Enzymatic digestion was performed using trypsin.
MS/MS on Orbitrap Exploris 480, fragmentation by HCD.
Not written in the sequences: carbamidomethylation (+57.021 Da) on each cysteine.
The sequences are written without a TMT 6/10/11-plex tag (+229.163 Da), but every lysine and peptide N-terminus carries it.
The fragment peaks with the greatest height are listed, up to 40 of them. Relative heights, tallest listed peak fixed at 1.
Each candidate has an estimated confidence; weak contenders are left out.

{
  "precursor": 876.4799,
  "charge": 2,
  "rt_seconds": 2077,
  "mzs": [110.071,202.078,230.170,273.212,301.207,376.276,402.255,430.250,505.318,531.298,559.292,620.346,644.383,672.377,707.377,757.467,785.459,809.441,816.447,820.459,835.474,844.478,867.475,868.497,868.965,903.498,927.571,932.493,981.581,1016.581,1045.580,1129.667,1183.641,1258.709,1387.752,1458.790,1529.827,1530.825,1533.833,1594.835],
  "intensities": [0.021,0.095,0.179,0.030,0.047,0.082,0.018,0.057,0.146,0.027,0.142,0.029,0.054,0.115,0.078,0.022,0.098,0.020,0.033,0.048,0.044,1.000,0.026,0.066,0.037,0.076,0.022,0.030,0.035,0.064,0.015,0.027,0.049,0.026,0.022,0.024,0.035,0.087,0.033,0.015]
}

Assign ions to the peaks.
{"844.478": "precursor-CH4SO++", "230.170": "whole tag", "505.318": "y2", "559.292": "b3", "672.377": "b4", "785.459": "b5", "376.276": "y1", "707.377": "y4", "903.498": "y6-CH4SO", "868.497": "b6-CH4SO", "1016.581": "y7-CH4SO", "430.250": "b2", "644.383": "a4", "1183.641": "b9-CH4SO", "820.459": "y5", "301.207": "b1", "981.581": "b7-CH4SO", "273.212": "a1", "932.493": "b6", "620.346": "y3", "1129.667": "y8-CH4SO", "531.298": "a3", "867.475": "precursor-H2O++", "1258.709": "y9-CH4SO", "1387.752": "y10-CH4SO", "757.467": "a5", "402.255": "a2", "1045.580": "b7"}

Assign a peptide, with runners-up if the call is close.
AEEILM[Oxidation]ISDEK
Confidence: confident

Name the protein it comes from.
Aminodeoxychorismate lyase (EU348_05480, A0A411DJZ4, Chryseobacterium indologenes), residues 230 to 240; number of other genes with the same peptide: 2.

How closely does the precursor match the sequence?
Error in ppm: +1.4 (calculated m/z 876.4787).

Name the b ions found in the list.
b1, b2, b3, b4, b5, b6 and b7.